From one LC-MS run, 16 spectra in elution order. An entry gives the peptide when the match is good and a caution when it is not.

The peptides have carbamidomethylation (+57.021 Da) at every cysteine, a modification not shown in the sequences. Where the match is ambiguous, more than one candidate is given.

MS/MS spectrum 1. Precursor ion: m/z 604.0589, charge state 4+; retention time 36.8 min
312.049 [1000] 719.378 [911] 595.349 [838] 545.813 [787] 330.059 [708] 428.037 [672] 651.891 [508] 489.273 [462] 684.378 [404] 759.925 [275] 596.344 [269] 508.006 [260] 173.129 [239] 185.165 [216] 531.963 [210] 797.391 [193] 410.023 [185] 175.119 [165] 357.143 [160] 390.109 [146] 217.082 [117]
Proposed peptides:
* SIS(+79.97)RNQESELVIHRPNGQIR - 0.50
* S(+79.97)ISRNQESELVIHRPNGQIR - 0.40
Labelled peaks, assuming the first:
173.13 a2
175.12 y1
217.08 internal-ES
489.27 y8²⁺
545.81 y9²⁺
595.35 y10²⁺
651.89 y11²⁺
684.38 y6
759.93 y13²⁺
797.39 b7-H3PO4

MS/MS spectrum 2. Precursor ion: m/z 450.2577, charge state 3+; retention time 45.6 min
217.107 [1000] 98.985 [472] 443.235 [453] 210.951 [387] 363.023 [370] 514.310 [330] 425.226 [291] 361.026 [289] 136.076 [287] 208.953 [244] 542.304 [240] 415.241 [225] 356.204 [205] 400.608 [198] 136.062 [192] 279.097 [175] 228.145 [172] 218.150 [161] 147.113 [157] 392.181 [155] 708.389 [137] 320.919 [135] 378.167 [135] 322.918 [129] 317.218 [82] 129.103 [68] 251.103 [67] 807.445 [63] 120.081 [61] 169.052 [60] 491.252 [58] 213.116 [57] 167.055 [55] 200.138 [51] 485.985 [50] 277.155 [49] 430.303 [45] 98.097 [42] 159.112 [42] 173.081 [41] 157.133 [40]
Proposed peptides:
* RAQSVVDYLVAK - 0.99
Labelled peaks:
129.10 y1-H2O
136.08 imm. Y
147.11 y1
159.11 y3²⁺
200.14 y2-H2O
213.12 b4-H2O²⁺
218.15 y2
228.15 b2
317.22 y3
356.20 b3
378.17 internal-VDY
392.18 internal-DYL
415.24 a4
425.23 b4-H2O
430.30 y4
443.24 b4
491.25 internal-VDYL
514.31 a5
542.30 b5
708.39 y6

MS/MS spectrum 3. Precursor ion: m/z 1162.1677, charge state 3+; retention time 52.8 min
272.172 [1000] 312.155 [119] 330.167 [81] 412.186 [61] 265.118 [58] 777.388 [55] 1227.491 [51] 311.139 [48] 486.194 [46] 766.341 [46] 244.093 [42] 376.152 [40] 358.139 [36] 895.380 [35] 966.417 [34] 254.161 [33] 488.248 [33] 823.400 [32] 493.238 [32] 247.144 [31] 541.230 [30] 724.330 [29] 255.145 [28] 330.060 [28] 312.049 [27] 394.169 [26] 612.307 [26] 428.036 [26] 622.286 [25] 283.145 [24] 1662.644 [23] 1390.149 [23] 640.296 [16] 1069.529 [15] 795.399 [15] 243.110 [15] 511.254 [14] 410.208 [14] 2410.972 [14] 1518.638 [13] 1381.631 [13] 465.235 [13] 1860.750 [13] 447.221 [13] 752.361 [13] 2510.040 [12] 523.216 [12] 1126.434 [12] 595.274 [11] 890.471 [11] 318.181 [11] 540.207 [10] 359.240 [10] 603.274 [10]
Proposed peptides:
* VETYFVALDETGHVM(+15.99)NSGYQTCAEYDTDPR - 0.90
Labelled peaks:
247.14 internal-FV
254.16 y2-H2O
255.15 y2-NH3
265.12 internal-TY
272.17 y2
283.15 internal-YF-CO
311.14 internal-YF
312.16 b3-H2O
318.18 internal-FVA
330.17 b3
410.21 internal-YFV
412.19 internal-TYF
465.24 a4
488.25 y4
493.24 b4
511.25 internal-TYFV
541.23 internal-ETYF
603.27 y5
612.31 a5
622.29 b5-H2O
640.30 b5
766.34 y6
895.38 y7
966.42 y8
1126.43 y9
1227.49 y10
1518.64 y12
1662.64 y14

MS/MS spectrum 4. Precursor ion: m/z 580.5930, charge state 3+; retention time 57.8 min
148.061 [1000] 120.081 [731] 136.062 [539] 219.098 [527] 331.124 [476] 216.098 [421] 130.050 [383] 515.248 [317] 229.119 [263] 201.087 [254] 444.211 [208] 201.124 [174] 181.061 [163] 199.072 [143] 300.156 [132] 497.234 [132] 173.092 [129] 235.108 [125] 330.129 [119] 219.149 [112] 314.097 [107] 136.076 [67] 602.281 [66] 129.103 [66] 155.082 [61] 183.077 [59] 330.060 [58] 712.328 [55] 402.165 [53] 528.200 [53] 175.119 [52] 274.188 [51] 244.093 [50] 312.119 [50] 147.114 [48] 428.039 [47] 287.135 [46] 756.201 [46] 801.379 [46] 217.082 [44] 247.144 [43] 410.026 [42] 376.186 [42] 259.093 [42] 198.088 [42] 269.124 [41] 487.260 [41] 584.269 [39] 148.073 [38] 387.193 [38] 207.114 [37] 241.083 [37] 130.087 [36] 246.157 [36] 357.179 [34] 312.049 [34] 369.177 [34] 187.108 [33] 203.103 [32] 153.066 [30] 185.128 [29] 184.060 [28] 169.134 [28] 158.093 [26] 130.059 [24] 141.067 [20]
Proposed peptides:
* SQDLASQAEESFVEAE - 0.99
Labelled peaks:
120.08 imm. F
130.05 y1-H2O
148.06 y1
185.13 internal-LA
198.09 b2-H2O
199.07 b2-NH3
201.09 y2-H2O
201.12 internal-DL-CO
207.11 internal-SF-CO
216.10 b2
217.08 internal-ES
219.10 y2
219.15 internal-FV-CO
229.12 internal-DL
235.11 internal-SF
241.08 internal-EE-H2O
244.09 internal-QD
247.14 internal-FV
259.09 internal-EE
269.12 internal-ASQ-H2O
287.14 internal-ASQ
300.16 internal-DLA
314.10 b3-NH3
330.13 y3-H2O
331.12 b3
357.18 internal-QDL
376.19 internal-FVE
444.21 b4
497.23 b5-H2O
515.25 b5
584.27 b6-H2O
602.28 b6
712.33 b7-H2O
801.38 b8

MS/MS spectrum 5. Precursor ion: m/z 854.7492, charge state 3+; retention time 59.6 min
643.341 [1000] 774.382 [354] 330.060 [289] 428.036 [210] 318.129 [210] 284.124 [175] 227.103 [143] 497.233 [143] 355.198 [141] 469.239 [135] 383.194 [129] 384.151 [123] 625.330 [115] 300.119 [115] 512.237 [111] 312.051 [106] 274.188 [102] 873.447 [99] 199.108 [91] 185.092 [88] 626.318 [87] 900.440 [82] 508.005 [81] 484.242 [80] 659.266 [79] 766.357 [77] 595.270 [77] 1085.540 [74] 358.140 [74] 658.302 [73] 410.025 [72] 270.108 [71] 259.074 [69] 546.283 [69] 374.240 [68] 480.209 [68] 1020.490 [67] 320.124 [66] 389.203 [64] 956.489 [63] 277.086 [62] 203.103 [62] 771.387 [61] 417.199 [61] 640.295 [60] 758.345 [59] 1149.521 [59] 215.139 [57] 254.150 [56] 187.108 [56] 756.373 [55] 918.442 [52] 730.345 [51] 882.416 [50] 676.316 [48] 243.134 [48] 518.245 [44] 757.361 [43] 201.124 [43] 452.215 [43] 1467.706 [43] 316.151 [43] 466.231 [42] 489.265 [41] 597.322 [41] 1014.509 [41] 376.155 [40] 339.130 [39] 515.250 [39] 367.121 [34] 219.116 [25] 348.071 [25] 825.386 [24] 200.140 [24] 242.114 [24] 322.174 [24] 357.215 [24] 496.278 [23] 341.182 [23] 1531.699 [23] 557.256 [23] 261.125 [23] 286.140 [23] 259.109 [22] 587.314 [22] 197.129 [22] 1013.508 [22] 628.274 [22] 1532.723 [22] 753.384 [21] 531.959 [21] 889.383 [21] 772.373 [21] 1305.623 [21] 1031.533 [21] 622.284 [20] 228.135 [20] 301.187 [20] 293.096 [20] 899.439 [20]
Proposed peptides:
* TTDVTGTIELPEGVEM(+15.99)VMPGDNIK - 0.99
Labelled peaks:
185.09 b2-H2O
197.13 internal-TI-H2O
199.11 internal-PE-CO
200.14 internal-NI-CO
201.12 internal-VT
203.10 b2
215.14 internal-TI
227.10 internal-PE
228.14 internal-NI
243.13 internal-IE
259.07 internal-EM(+15.99)-H2O
270.11 internal-PGD
277.09 internal-EM(+15.99)
284.12 internal-PEG
286.14 internal-EGV
300.12 b3-H2O
316.15 internal-TDV
318.13 b3
322.17 y6²⁺
357.22 y3-NH3
374.24 y3
376.16 internal-VEM(+15.99)
383.19 internal-PEGV
384.15 internal-PGDN
389.20 a4
417.20 b4
489.27 y4
497.23 internal-PGDNI
512.24 internal-PEGVE
518.25 b5
546.28 y5
557.26 b6-H2O
625.33 y6-H2O
626.32 y6-NH3
643.34 y6
658.30 b7-H2O
659.27 internal-PEGVEM(+15.99)
676.32 b7
756.37 y7-H2O
757.36 y7-NH3
766.36 y14²⁺
771.39 b8-H2O
774.38 y7
873.45 y8
900.44 b9-H2O
918.44 b9
956.49 y9-CH4SO
1013.51 b10-H2O
1020.49 y9
1031.53 b10
1149.52 y10
1305.62 y12
1467.71 y14-CH4SO
1531.70 y14

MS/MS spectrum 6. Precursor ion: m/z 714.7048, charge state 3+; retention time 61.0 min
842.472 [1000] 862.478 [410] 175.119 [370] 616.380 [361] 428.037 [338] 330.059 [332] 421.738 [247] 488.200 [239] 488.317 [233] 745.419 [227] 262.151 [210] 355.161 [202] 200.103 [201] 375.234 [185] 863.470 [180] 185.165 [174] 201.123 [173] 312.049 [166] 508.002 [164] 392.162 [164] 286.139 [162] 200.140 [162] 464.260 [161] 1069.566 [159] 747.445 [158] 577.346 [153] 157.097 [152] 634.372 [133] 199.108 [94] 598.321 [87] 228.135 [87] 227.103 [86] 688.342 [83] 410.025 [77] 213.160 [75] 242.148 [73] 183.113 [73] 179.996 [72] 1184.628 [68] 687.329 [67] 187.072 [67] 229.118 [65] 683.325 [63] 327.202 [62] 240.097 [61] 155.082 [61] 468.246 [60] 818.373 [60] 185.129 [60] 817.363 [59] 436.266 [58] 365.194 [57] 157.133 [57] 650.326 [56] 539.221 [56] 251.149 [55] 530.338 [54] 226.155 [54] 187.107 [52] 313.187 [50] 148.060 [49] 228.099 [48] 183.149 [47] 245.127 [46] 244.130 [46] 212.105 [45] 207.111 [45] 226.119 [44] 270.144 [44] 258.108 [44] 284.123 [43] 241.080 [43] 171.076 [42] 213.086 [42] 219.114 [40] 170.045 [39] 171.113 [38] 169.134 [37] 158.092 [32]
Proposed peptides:
* LVNHLGIDLGST(+79.97)PEQILSR - 0.50
* LVNHLGIDLGS(+79.97)TPEQILSR - 0.50
Labelled peaks, assuming the first:
158.09 y1-NH3
171.11 internal-LG
175.12 y1
183.11 internal-LS-H2O
185.17 a2
199.11 internal-PE-CO
201.12 internal-LS
213.16 b2
227.10 internal-PE
229.12 internal-ID
240.10 internal-EQ-H2O
242.15 internal-QI
245.13 y2-NH3
251.15 internal-HL
258.11 internal-EQ
262.15 y2
286.14 internal-GID
327.20 b3
355.16 internal-PEQ
365.19 internal-NHL
375.23 y3
421.74 y7²⁺
436.27 a4
464.26 b4
468.25 internal-PEQI
488.32 y4
577.35 b5
616.38 y5
634.37 b6
745.42 y6
747.45 b7
842.47 y7
862.48 b8
1069.57 y10-H3PO4

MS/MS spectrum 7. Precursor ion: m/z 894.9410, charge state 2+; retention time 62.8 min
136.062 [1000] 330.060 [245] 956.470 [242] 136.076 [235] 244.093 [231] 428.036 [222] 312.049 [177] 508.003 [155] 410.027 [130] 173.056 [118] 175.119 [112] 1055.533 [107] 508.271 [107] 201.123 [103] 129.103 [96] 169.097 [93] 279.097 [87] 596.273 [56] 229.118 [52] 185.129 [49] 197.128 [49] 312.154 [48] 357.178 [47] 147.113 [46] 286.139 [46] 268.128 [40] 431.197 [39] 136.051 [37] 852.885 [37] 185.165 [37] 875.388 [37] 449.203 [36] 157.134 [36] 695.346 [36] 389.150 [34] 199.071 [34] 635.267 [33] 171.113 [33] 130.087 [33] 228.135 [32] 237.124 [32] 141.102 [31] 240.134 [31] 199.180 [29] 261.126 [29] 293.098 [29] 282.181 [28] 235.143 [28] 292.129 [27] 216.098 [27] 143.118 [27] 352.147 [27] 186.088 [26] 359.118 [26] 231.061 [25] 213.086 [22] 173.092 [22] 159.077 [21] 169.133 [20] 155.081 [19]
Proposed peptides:
* DGAYDLVVPSTYFVDK - 0.90
Labelled peaks:
129.10 y1-H2O
130.09 y1-NH3
136.08 imm. Y
147.11 y1
173.06 b2
216.10 a3
244.09 b3
268.13 internal-PST-H2O
286.14 internal-PST
292.13 internal-GAY
449.20 internal-PSTY
508.27 y4
596.27 internal-PSTYF
635.27 b6
956.47 y8
1055.53 y9

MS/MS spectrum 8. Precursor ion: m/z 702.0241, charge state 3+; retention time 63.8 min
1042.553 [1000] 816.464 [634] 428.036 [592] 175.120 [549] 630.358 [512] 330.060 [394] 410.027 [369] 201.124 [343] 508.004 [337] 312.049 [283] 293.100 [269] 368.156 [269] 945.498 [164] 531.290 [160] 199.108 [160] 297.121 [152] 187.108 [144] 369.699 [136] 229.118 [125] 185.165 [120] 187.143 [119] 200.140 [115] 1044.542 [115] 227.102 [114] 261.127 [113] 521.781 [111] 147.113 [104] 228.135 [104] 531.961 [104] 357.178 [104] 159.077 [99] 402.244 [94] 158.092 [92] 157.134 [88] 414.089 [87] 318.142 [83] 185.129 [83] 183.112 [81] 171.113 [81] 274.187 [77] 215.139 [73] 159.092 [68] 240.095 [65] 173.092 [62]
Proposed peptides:
* EANALDYATLPESVVEQVR - 0.90
Labelled peaks:
157.13 internal-AL-CO
158.09 y1-NH3
173.09 a2
175.12 y1
185.13 internal-AL
187.11 internal-SV
187.14 internal-TL-CO
199.11 internal-PE-CO
200.14 internal-QV-CO
201.12 internal-LD-CO
215.14 internal-TL
227.10 internal-PE
228.14 internal-QV
229.12 internal-LD
274.19 y2
297.12 b3-H2O
357.18 internal-VEQ
368.16 b4-H2O
402.24 y3
521.78 y9²⁺
531.29 y4
630.36 y5
816.46 y7
945.50 y8
1042.55 y9

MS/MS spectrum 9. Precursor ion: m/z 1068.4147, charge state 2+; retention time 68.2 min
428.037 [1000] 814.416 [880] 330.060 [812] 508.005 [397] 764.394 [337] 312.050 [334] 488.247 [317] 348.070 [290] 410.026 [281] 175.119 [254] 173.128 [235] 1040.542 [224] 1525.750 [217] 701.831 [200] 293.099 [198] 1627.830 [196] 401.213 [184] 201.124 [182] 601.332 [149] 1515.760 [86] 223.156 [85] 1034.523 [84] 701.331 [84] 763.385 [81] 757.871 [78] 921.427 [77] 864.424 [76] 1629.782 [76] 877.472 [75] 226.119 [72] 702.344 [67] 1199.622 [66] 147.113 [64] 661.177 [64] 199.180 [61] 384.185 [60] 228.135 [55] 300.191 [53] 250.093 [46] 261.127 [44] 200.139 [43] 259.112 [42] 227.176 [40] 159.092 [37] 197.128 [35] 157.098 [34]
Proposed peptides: no confident match

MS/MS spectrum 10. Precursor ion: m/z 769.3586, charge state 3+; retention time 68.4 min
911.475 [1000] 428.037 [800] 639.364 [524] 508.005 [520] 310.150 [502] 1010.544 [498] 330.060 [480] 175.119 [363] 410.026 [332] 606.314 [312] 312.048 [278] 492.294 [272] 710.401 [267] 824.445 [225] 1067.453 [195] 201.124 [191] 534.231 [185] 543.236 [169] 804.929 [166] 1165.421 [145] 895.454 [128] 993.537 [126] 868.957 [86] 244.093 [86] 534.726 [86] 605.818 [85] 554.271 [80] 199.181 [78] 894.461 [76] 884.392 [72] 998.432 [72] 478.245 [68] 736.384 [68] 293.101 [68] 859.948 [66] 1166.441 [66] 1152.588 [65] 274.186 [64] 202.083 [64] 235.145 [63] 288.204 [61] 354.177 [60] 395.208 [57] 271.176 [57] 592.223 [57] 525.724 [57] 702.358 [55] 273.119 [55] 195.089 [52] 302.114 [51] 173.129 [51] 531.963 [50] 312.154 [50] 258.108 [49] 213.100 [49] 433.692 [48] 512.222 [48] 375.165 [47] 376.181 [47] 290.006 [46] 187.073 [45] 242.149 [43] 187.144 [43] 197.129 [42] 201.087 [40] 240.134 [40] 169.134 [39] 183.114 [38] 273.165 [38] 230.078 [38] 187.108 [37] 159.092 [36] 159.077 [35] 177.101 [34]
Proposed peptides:
* S(+79.97)TLGHQYDNSLVSNAFGFLR - 0.65
* ST(+79.97)LGHQYDNSLVSNAFGFLR - 0.35
Labelled peaks, assuming the first:
175.12 y1
271.18 y2-NH3
273.12 internal-SNA
288.20 y2
478.25 b5-H3PO4
492.29 y4
543.24 b10-H3PO4²⁺
592.22 b10²⁺
639.36 y5
710.40 y6
824.45 y7
884.39 b8-H3PO4
911.48 y8
998.43 b9-H3PO4
1010.54 y9

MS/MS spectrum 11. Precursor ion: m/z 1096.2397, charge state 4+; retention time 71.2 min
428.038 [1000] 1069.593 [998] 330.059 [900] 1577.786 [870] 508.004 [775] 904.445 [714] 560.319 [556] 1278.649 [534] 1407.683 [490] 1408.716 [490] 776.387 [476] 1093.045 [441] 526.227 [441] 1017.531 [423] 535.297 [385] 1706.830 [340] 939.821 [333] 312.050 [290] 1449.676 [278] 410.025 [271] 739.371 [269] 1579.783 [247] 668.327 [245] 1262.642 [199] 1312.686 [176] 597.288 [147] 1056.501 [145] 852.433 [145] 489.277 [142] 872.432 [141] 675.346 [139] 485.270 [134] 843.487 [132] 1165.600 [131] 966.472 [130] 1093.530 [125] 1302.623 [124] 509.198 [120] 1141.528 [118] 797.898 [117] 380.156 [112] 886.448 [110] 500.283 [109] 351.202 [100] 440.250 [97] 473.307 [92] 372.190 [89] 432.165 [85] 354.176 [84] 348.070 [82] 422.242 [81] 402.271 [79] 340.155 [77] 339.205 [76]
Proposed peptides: no reliable match

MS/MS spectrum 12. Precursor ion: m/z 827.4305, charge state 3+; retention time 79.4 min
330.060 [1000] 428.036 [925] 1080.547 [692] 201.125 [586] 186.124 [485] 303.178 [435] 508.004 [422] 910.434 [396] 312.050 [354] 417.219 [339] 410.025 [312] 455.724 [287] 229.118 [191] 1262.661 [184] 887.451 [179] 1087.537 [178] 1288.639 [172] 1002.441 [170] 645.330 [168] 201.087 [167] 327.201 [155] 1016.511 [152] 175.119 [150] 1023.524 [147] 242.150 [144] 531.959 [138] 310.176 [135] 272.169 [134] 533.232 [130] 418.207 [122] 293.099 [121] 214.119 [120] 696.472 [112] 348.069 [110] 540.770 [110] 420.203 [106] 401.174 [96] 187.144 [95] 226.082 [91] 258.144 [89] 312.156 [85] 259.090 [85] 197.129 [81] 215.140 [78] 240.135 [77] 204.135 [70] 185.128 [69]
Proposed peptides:
* RGPAEQAEALGISLAEELLDNGAR - 0.90
Labelled peaks:
175.12 y1
240.14 internal-GIS-H2O
242.15 internal-ALG
258.14 internal-GIS
303.18 y3
417.22 y4
420.20 b8²⁺
455.72 b9²⁺
540.77 b11²⁺
645.33 y6
887.45 y8
910.43 b9
1016.51 y9
1023.52 b10
1080.55 b11
1087.54 y10
1262.66 b13-H2O

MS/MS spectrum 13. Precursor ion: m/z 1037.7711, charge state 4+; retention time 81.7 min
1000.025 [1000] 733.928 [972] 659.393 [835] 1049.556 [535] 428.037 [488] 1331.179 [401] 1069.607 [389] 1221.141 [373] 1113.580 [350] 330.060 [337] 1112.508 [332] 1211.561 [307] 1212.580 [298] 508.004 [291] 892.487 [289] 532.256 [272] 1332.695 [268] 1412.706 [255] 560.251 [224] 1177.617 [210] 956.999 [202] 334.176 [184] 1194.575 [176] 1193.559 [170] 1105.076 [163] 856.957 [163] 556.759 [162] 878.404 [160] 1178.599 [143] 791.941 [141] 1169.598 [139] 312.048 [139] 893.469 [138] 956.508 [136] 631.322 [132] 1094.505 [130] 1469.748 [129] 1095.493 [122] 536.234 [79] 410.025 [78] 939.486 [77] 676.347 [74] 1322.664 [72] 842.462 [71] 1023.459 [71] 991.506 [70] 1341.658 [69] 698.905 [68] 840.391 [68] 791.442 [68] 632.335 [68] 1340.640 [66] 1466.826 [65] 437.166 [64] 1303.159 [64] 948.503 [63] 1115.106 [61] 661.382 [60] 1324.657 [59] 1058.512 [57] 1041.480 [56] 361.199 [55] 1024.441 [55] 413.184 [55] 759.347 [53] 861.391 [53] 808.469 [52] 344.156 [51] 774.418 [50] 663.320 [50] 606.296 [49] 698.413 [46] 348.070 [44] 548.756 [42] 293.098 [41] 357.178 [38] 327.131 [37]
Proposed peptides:
* QFGPFVSDYAVIYGYSQQVSQAMDAGLRPVVDSVNAIR - 0.99
Labelled peaks:
334.18 internal-FVS
344.16 internal-SQQ
357.18 internal-DAGL
413.18 b4-NH3
437.17 internal-SDYA
560.25 b5-NH3
659.39 y6
661.38 y12-NH3²⁺
676.35 b6
698.41 y13²⁺
733.93 y14²⁺
774.42 y7
791.44 y15²⁺
856.96 y16²⁺
861.39 b8-NH3
878.40 b8
892.49 y17²⁺
956.51 y18²⁺
991.51 y19-NH3²⁺
1000.03 y19²⁺
1023.46 b9-H2O
1024.44 b9-NH3
1041.48 b9
1049.56 y20²⁺
1069.61 y10
1094.51 b10-H2O
1095.49 b10-NH3
1105.08 y21-NH3²⁺
1112.51 b10
1113.58 y21²⁺
1177.62 y22²⁺
1193.56 b11-H2O
1211.56 b11
1221.14 y23²⁺
1322.66 y25-NH3²⁺
1324.66 b12
1331.18 y25²⁺
1412.71 y26²⁺
1466.83 y14

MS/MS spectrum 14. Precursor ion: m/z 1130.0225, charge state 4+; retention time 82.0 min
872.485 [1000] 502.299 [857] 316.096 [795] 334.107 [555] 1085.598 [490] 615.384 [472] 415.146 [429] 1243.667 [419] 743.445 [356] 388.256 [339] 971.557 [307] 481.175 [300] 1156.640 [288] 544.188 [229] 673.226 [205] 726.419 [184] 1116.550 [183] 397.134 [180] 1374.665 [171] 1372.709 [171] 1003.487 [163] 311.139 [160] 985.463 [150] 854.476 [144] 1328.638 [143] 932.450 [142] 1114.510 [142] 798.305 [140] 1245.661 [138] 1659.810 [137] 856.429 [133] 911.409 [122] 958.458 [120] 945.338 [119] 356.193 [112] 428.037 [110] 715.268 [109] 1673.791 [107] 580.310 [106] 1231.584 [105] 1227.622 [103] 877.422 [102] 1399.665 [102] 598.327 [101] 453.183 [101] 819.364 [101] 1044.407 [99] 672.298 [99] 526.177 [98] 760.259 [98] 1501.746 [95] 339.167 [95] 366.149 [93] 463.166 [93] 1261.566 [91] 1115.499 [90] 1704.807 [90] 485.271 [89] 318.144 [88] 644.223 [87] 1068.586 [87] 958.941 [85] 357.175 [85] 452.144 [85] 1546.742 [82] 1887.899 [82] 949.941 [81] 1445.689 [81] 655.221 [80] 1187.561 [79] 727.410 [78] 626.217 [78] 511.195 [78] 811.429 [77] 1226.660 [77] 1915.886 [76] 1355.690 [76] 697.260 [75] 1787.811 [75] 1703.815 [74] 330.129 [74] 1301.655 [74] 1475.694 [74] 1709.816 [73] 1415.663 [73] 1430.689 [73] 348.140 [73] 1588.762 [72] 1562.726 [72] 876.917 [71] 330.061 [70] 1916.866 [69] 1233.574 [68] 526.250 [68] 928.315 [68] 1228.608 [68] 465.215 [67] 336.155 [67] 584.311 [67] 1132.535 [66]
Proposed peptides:
* DSMFYATLEEAIDAAREEFLANNPDSDEESANVEQLNIQK - 0.90
Labelled peaks:
311.14 internal-FY
316.10 b3-H2O
318.14 internal-YAT-H2O
330.13 internal-EEA
334.11 b3
336.16 internal-YAT
339.17 internal-VEQ-H2O
348.14 internal-SMF-H2O
356.19 internal-QLN
357.18 internal-VEQ
366.15 internal-SMF
388.26 y3
415.15 internal-PDSD
453.18 a4
463.17 b4-H2O
481.18 b4
485.27 y4-NH3
502.30 y4
544.19 internal-PDSDE
615.38 y5
697.26 b6-H2O
715.27 b6
726.42 y6-NH3
743.45 y6
798.31 b7-H2O
854.48 y7-H2O
872.49 y7
911.41 b8-H2O
949.94 y17-NH3²⁺
958.46 y17²⁺
971.56 y8
1068.59 y9-NH3
1085.60 y9
1156.64 y10
1187.56 b21²⁺
1243.67 y11
1355.69 y12-NH3
1372.71 y12
1501.75 y13
1703.82 y15
1704.81 y15+i
1915.89 y17

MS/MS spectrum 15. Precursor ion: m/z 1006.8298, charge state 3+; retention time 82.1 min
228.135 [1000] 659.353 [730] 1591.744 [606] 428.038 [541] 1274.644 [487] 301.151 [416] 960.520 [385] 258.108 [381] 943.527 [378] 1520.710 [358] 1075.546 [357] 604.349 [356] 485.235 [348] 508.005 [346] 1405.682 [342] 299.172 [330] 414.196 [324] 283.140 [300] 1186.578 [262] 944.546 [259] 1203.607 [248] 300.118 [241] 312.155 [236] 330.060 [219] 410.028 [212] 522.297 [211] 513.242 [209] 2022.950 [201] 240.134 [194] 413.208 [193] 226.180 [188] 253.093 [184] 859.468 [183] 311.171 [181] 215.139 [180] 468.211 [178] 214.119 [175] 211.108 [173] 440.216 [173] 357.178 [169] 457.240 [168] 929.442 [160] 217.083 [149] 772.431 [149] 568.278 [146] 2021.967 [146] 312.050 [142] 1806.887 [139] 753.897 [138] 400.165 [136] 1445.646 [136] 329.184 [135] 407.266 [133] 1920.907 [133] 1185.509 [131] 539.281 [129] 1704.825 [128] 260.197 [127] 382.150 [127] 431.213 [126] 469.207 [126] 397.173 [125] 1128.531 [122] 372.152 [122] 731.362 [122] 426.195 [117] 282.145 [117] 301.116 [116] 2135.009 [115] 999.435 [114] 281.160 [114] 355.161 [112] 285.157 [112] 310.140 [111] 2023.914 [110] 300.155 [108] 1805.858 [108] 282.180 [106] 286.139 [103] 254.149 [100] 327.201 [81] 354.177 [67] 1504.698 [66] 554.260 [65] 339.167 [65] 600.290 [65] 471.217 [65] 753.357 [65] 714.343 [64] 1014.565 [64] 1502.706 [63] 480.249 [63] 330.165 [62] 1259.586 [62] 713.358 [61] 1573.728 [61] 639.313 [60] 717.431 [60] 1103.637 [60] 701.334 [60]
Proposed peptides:
* NIADAVNSVLTDTIADMAQDTSIHDFIK - 0.99
Labelled peaks:
211.11 b2-NH3
214.12 internal-VN
215.14 internal-LT
217.08 internal-TD
228.14 b2
253.09 internal-HD
258.11 internal-ADA
260.20 y2
281.16 b3-H2O
282.15 b3-NH3
283.14 internal-VNS-H2O
285.16 internal-AVN
286.14 internal-DAV
299.17 b3
300.16 internal-IAD
301.15 internal-VNS
312.16 internal-LTD-H2O
330.17 internal-LTD
357.18 internal-ADAV
397.17 b4-NH3
400.17 internal-HDF
407.27 y3
414.20 b4
431.21 internal-LTDT
457.24 a5
468.21 b5-NH3
485.24 b5
522.30 y4
659.35 y5
772.43 y6
859.47 y7
960.52 y8
1075.55 y9
1186.58 y10-NH3
1203.61 y10
1274.64 y11
1405.68 y12
1502.71 y13-H2O
1520.71 y13
1573.73 y14-H2O
1591.74 y14
1704.83 y15
1805.86 y16
1920.91 y17
2021.97 y18

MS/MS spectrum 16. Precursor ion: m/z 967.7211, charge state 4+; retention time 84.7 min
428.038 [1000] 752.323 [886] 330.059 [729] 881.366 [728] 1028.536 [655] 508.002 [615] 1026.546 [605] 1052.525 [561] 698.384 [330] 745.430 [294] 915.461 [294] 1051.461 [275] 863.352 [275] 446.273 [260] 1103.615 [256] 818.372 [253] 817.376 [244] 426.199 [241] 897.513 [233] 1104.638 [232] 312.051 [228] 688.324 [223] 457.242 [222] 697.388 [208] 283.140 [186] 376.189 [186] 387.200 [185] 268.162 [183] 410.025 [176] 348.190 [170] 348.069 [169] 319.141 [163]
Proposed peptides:
* DGKPVTVTVELQQSNQTQVDSSTIFNGIEGAEM(+15.99)SNK - 0.60
* anything else - 0.40
Labelled peaks:
283.14 b3-H2O
319.14 internal-FNG
348.19 y3
457.24 internal-LQQS
688.32 y7-CH4SO
697.39 b7
698.38 b13²⁺
752.32 y7
863.35 y8-H2O
881.37 y8
897.51 b9
1026.55 b10
1051.46 y10

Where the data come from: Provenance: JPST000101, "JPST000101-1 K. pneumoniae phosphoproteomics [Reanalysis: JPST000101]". Species sampled: Klebsiella pneumoniae. Sample details: extract: phosphopeptide enrichment. The proteins were cleaved with trypsin. Instrument used: TripleTOF 5600.